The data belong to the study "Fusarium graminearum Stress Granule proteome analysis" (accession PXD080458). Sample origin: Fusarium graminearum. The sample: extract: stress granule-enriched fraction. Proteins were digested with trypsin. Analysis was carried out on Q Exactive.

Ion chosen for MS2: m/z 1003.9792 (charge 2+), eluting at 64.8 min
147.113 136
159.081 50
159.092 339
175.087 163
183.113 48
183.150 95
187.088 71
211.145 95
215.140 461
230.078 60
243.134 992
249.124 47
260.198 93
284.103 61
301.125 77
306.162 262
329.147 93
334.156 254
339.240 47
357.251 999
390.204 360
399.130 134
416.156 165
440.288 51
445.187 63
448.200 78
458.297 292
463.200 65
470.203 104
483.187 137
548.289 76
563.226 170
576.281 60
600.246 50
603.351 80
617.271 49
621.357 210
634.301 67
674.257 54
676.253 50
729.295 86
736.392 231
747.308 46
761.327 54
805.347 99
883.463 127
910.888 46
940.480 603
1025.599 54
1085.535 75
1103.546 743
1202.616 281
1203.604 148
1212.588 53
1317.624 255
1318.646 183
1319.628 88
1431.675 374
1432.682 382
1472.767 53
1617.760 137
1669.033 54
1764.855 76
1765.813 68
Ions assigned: y1 at 147.113; Imm-W at 159.092; internal-PL-CO at 183.150; internal-PL at 211.145; a2 at 215.140; internal-ND at 230.078; b2 at 243.134; y2 at 260.198; internal-FW-CO at 306.162; internal-NDV at 329.147; internal-FW at 334.156; y3-H2O at 339.240; y3 at 357.251; b3 at 390.204; internal-WND at 416.156; y4-H2O at 440.288; internal-EFW-H2O at 445.187; internal-FWN at 448.200; y4 at 458.297; internal-EFW at 463.200; internal-YGFD at 483.187; a4 at 548.289; internal-FWND at 563.226; b4 at 576.281; y5-H2O at 603.351; y5 at 621.357; y6 at 736.392; b6 at 805.347; y7 at 883.463; y8 at 940.480; y9-H2O at 1085.535; y9 at 1103.546; y10 at 1202.616; y11 at 1317.624; y12 at 1431.675; y12 isotope at 1432.682; y13 at 1617.760; y14 at 1764.855
Peptide: IEFWNDVYGFDYTPLK
How sure: confident, 99%
Alternative assignments: nothing close
Modifications: none
Calculated monoisotopic mass: 2005.9462 Da
Mass error: -1.2 ppm
Explained intensity: 82%
Bonds covered: 14 of 15
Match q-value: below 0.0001
Precursor neutral mass: 2005.944 Da
Order not fixed by the main ion series: I1-E2